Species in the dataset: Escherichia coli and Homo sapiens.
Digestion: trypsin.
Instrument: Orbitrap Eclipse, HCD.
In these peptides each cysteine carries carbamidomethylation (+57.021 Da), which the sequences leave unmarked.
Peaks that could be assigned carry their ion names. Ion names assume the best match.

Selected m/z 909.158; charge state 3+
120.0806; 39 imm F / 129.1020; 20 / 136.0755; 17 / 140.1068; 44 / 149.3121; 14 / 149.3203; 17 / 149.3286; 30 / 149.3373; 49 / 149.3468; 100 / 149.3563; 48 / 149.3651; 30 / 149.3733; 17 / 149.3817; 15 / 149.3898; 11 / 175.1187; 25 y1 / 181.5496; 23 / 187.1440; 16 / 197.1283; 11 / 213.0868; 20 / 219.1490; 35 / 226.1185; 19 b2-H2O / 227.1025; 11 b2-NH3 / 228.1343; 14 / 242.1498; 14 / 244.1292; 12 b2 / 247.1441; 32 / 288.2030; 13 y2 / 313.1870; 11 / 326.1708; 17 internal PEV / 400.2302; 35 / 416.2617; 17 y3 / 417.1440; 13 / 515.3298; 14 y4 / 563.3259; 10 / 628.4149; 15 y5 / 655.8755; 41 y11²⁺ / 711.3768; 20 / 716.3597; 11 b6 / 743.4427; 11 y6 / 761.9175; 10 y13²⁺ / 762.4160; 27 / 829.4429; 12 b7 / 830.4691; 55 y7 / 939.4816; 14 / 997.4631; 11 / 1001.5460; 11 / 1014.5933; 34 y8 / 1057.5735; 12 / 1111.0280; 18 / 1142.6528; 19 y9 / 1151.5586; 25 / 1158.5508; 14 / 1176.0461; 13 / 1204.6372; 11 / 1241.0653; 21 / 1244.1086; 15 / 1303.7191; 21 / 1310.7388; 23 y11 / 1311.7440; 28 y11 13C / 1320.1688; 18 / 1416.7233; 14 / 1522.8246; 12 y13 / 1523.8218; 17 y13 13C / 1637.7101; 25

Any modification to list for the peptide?
Yes. On the peptide: propionylation on K16.

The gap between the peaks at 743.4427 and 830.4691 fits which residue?
The peaks are 87.0264 apart, matching serine (S) with residue mass 87.0320.

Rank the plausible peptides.
#1 DKFPEVIINFPDPAQK[+56.0262]SDIVQLR - strong

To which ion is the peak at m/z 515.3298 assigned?
Identity of m/z 515.3298: y4 - the last 4 residues (VQLR), charge 1+.

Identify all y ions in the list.
y1, y2, y3, y4, y5, y6, y7, y8, y9, y11 and y13.